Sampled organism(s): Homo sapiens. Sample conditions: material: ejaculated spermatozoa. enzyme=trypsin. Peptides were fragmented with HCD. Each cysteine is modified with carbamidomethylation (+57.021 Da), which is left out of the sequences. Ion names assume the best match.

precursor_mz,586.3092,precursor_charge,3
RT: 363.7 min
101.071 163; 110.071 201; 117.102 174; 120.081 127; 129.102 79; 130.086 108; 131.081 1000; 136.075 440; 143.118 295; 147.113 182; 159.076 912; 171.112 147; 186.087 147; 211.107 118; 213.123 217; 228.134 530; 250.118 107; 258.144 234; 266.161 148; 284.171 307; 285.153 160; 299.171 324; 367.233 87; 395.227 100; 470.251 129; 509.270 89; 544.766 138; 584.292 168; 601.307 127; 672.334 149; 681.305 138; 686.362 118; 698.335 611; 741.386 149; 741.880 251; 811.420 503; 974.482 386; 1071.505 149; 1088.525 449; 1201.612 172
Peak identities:
m/z 147.113: y1 +K
m/z 284.171: y2 +H
m/z 470.251: y3 +W
m/z 584.292: y4 +N
m/z 698.335: y5 +N
m/z 811.420: y6 +I
m/z 974.482: y7 +Y
m/z 1088.525: y8 +N
m/z 544.766: y8^2
m/z 1201.612: y9 +L
m/z 601.307: y9^2
m/z 686.362: y11^2 +GL
m/z 159.076: b2 +SA
m/z 258.144: b3 +V
m/z 129.102: y1-H2O
m/z 130.086: y1-NH3
m/z 266.161: y2-H2O
m/z 681.305: y5-NH3
m/z 1071.505: y8-NH3
m/z 741.880: y12-NH3^2
m/z 131.081: a2
m/z 143.118: internal AV-CO
m/z 171.112: internal AV
m/z 186.087: internal QG
m/z 228.134: internal VQ
m/z 285.153: internal VQG
m/z 299.171: internal AVQ
m/z 101.071: imm(Q)
m/z 110.071: imm(H)
m/z 136.075: imm(Y)
ID: SAVQGLLNYINNWHK
Match confidence: secure, 99%
Elemental formula: C80H121N23O22
Calculated mass: 1755.9057 Da
Error: +0.1 ppm
Share of listed intensity explained: 87%
Protein match: Izumo sperm-egg fusion protein 4 (IZUMO4, Q1ZYL8)
Organism: Homo sapiens
Measured neutral mass: 1755.906 Da